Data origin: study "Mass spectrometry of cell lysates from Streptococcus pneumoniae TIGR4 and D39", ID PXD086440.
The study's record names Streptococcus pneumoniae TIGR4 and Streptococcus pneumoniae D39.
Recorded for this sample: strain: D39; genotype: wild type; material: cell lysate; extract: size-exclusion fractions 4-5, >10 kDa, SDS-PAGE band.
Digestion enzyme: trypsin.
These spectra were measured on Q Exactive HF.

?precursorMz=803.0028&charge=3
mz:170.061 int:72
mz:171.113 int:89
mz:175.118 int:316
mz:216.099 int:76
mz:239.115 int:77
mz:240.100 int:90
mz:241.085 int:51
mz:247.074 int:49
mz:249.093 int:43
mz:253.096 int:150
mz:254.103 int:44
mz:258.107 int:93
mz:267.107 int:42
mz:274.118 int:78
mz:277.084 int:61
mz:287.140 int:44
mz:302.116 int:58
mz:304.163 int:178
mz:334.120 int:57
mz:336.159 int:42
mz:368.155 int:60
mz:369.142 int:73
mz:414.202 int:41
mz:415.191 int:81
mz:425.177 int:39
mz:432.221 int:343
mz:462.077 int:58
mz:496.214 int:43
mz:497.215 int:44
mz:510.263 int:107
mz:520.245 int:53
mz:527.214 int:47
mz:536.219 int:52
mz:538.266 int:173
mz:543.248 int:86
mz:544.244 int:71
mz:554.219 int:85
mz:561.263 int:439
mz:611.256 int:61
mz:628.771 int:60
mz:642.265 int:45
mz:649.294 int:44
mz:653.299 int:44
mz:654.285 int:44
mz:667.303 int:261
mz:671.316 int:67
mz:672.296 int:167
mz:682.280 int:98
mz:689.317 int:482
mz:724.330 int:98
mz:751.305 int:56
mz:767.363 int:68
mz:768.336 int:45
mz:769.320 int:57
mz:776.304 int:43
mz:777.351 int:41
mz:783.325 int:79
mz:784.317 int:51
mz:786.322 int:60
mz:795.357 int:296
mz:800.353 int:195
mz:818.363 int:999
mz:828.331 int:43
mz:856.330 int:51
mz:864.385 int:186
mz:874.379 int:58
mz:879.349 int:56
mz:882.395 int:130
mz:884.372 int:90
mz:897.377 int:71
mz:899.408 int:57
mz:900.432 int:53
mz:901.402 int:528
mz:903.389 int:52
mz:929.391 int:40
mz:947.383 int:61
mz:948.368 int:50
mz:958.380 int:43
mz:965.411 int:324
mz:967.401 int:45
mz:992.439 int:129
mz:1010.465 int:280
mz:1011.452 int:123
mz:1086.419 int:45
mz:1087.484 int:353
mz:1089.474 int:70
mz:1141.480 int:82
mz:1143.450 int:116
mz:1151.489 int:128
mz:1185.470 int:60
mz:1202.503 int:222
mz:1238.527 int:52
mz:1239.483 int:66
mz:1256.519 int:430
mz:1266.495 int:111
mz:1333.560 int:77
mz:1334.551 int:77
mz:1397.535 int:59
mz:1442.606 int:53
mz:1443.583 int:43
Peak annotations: {"175.12": "y1 +R", "304.16": "y2 +E", "432.22": "y3 +Q", "561.26": "y4 +E", "689.32": "y5 +Q", "818.36": "y6 +E", "965.41": "y7 +M(+15.99)", "1151.49": "y8 +W", "1266.50": "y9 +D", "1397.54": "y10 +M", "171.11": "b2 +IG", "538.27": "b5 +ETH", "667.30": "b6 +E", "724.33": "b7 +G", "795.36": "b8 +A", "882.40": "b9 +S", "1010.47": "b10 +Q", "1141.48": "b11 +M", "1256.52": "b12 +D", "628.77": "b12^2", "1442.61": "b13 +W", "287.14": "y2-NH3", "414.20": "y3-H2O", "415.19": "y3-NH3", "543.25": "y4-H2O", "544.24": "y4-NH3", "671.32": "y5-H2O", "672.30": "y5-NH3", "336.16": "y5-H2O^2", "800.35": "y6-H2O", "901.40": "y7-CH4SO", "947.38": "y7-H2O", "948.37": "y7-NH3", "1087.48": "y8-CH4SO", "1202.50": "y9-CH4SO", "520.25": "b5-H2O", "649.29": "b6-H2O", "777.35": "b8-H2O", "864.39": "b9-H2O", "992.44": "b10-H2O", "497.22": "b10-NH3^2", "1238.53": "b12-H2O", "1239.48": "b12-NH3", "786.32": "b14-H2O^2", "767.36": "a8", "216.10": "internal SQ", "239.12": "internal TH", "240.10": "internal EQ-H2O", "247.07": "internal MD", "258.11": "internal EQ", "267.11": "internal HE", "274.12": "internal DW-CO", "277.08": "internal M(+15.99)E", "302.12": "internal DW", "334.12": "internal WM(+15.99)", "368.16": "internal ETH", "425.18": "internal GETH"}
Assignment: IGETHEGASQMDWM(+15.99)EQEQER [almost certain]
Elemental formula: C97H147N29O39S2 | Bonds covered: 16 of 19 | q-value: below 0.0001 | Source protein: Elongation factor G (fusA, Q04MH7) | Position in protein: 40-59 | Residues the ladder does not order: I1-G2, E3-H5